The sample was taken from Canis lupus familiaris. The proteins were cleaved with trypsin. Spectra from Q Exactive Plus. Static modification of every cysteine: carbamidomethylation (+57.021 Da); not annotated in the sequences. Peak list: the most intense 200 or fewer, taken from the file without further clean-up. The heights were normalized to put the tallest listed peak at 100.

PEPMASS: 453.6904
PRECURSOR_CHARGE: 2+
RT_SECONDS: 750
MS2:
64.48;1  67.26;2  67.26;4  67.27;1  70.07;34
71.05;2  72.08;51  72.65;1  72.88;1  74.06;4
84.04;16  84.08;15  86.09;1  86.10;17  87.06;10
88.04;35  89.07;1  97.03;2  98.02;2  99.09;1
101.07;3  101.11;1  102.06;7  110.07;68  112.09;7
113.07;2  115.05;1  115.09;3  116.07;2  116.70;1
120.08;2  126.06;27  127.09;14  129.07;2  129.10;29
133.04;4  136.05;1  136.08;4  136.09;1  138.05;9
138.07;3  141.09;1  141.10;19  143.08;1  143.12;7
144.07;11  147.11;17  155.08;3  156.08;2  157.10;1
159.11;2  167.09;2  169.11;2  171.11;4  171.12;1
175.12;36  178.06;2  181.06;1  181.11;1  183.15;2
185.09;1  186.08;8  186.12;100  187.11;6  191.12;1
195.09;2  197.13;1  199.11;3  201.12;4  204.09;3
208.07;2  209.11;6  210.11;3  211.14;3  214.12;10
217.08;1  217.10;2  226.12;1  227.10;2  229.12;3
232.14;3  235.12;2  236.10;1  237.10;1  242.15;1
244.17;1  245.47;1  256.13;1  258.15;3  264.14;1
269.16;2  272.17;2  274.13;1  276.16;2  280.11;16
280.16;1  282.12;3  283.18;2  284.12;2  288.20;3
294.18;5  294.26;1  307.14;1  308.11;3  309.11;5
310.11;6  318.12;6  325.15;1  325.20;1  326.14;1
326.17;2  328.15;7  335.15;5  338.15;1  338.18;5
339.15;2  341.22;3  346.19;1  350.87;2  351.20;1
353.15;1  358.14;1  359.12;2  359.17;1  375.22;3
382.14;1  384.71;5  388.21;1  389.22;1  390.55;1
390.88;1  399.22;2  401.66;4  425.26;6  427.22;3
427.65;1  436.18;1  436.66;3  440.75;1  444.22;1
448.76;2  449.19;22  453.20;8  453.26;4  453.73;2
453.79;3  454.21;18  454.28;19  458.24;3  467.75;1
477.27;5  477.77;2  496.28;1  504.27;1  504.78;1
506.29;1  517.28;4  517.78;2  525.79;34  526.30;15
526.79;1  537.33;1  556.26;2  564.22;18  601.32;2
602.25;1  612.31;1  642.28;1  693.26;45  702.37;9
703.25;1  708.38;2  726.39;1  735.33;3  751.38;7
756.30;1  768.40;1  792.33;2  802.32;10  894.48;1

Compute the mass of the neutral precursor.
Neutral mass: 905.366 Da; formula: (m/z − 1.00728) × 2.

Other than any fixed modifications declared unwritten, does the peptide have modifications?
Negative.

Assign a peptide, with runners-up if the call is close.
NVEDNCR (0.99)

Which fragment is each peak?
72.08 is V immonium | 84.04 is E-18 immonium | 87.06 is a(1) | 88.04 is D immonium | 102.06 is E immonium | 112.09 is R-17 immonium | 133.04 is C(cam) immonium | 175.12 is y(1) | 186.12 is a(2) | 214.12 is b(2) | 318.12 is y(2)-17 | 325.15 is b(3)-18 | 326.14 is b(3)-17 | 335.15 is y(2) | 359.12 is internal-EDN | 449.19 is y(3) | 564.22 is y(4) | 693.26 is y(5) | 792.33 is y(6)

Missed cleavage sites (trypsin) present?
There are none.